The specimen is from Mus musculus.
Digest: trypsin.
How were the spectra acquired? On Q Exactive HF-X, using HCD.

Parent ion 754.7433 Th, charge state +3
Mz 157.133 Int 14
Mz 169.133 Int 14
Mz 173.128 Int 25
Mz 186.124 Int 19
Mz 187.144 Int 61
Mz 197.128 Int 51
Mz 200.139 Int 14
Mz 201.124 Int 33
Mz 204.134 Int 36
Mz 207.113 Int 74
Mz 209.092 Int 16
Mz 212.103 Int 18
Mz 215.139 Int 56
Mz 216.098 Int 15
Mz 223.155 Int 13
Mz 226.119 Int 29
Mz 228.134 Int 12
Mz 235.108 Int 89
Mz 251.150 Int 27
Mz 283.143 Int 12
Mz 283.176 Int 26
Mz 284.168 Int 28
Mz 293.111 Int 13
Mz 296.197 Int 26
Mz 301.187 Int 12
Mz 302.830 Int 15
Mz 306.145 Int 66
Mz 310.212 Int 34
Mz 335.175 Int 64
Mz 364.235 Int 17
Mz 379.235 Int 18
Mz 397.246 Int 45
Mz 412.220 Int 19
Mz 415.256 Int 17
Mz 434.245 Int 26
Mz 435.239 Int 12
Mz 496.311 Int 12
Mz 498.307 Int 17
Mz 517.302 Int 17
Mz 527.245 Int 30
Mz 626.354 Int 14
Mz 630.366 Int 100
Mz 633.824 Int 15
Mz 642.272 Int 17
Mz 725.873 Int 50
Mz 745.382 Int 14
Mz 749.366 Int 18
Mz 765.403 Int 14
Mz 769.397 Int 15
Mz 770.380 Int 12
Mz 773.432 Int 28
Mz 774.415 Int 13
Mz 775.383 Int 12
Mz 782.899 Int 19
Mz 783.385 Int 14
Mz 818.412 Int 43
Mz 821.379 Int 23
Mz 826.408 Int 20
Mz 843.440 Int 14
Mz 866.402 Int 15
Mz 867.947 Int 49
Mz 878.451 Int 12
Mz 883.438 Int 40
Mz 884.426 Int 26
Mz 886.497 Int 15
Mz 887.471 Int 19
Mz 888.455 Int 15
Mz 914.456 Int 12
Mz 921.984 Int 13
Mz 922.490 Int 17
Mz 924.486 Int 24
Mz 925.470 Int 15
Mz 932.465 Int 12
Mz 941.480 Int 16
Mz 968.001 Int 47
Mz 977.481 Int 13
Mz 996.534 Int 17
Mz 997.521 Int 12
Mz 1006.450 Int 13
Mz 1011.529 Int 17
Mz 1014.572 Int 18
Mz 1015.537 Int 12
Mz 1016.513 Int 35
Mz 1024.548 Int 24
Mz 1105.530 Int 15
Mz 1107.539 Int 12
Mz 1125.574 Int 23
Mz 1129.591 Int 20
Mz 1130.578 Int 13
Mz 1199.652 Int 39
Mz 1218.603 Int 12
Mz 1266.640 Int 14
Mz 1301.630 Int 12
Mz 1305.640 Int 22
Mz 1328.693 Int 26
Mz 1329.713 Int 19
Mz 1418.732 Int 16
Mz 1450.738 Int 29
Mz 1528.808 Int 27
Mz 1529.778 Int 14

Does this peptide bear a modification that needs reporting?
No.

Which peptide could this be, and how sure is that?
ITLSLVANPSHLEAADPVVMGK
Confidence in the match: very high, 99%

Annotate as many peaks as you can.
y_2-H2O 186.124
a_2 187.144
b_2-H2O 197.128
y_2 204.134
b_2 215.139
ANP internal 283.143
PVV internal 296.197
b_3-H2O 310.212
y_3 335.175
b_4-H2O 397.246
b_4 415.256
y_4 434.245
PSHL internal 435.239
y_6 630.366
y_12++ 633.824
y_14++ 725.873
y_7 745.382
y_15++ 782.899
y_16++ 818.412
y_17++ 867.947
y_9 887.471
y_18++ 924.486
y_19++ 968.001
y_20-H2O++ 1015.537
y_10 1016.513
y_20++ 1024.548
y_11 1129.591
y_12 1266.640
y_14 1450.738

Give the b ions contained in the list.
b2 and b4.

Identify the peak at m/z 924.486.
m/z 924.486 is assigned as y_18++, that is, the last 18 residues (LVANPSHLEAADPVVMGK), charge 2+.